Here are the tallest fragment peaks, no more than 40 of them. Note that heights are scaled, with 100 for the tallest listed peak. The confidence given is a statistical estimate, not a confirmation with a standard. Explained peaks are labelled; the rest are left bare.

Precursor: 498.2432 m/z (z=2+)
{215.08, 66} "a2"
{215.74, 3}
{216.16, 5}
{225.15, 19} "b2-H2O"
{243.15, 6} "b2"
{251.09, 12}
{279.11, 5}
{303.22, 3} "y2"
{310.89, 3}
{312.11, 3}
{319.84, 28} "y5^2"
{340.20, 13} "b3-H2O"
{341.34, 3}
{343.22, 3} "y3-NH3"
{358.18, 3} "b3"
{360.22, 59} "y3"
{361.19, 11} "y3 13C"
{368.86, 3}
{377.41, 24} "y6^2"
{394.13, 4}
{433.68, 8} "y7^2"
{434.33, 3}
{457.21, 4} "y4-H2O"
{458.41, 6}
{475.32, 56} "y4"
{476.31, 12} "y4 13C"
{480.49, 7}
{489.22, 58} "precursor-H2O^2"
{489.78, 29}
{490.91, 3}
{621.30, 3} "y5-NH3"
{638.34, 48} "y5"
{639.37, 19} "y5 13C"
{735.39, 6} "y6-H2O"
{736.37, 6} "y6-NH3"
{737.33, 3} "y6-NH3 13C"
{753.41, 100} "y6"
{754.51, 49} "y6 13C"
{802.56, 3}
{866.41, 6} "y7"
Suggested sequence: ELDYDGKR
ID confidence: 0.99
Modified residues: none | Precursor mass error: -0.1 ppm | Intensity explained: 87% | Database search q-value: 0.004 | Neutral mass: 994.472 Da | Specificity: one end was not made by the enzyme

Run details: The specimen is from Arabidopsis thaliana. Experimental condition: genotype: DCS5 overexpression (YFP tag); treatment: immunoprecipitation bait DCS5 (YFP tag). The digesting enzyme was trypsin. Fragment spectra were generated by HCD and measured on Orbitrap Fusion. Expect fragment mass errors of up to 0.5 m/z.